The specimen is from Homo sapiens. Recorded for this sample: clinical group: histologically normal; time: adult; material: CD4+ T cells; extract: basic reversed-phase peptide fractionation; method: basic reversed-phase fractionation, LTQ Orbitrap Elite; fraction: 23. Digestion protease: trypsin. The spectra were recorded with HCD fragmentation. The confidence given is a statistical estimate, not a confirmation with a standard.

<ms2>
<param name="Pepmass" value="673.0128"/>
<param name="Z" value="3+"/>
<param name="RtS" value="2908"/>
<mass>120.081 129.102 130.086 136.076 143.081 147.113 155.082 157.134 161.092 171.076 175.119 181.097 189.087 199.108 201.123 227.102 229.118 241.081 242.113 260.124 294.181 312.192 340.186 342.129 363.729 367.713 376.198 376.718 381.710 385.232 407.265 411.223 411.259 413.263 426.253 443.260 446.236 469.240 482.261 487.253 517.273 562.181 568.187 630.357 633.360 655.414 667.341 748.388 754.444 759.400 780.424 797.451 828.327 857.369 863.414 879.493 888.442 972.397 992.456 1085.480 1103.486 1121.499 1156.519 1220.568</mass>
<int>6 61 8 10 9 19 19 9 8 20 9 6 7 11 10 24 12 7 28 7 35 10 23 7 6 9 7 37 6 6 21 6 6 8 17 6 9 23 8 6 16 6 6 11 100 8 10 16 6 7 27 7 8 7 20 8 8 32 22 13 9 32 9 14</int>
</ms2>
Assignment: (carb)-KEGKPTIVEEDDPELFK
Confidence in the match: 0.99
Other candidates: none
Calculated mass: 2016.0052 Da; Intensity explained: 59%; Bond coverage: 9 of 16; Measured neutral mass: 2016.017 Da; Order not fixed by the main ion series: K1-I7, P13-E14
Peak assignments: [(120.081, "immonium F"), (129.102, "y1-H2O"), (130.086, "y1-NH3"), (147.113, "y1"), (171.076, "b3-NH3²⁺"), (181.097, "int. PT-H2O"), (199.108, "int. PT"), (201.123, "int. VE-CO"), (227.102, "int. PE"), (229.118, "int. VE"), (294.181, "y2"), (312.192, "int. PTI"), (340.186, "int. PEL"), (342.129, "int. DPE"), (407.265, "y3"), (411.259, "int. PTIV"), (469.240, "b4-NH3"), (487.253, "int. PELF"), (633.360, "y5"), (748.388, "y6"), (780.424, "b7-NH3"), (797.451, "b7"), (863.414, "y7"), (879.493, "b8-NH3"), (992.456, "y8"), (1103.486, "y9-H2O"), (1121.499, "y9"), (1220.568, "y10")]
Looks chimeric with: STAIDDMEAYTK, charge 2, m/z 672.80; its peaks: b2 189.087, b3 260.124, y3 411.223, y4 482.261, y7 857.369, y8 972.397, y9 1085.480, y10 1156.519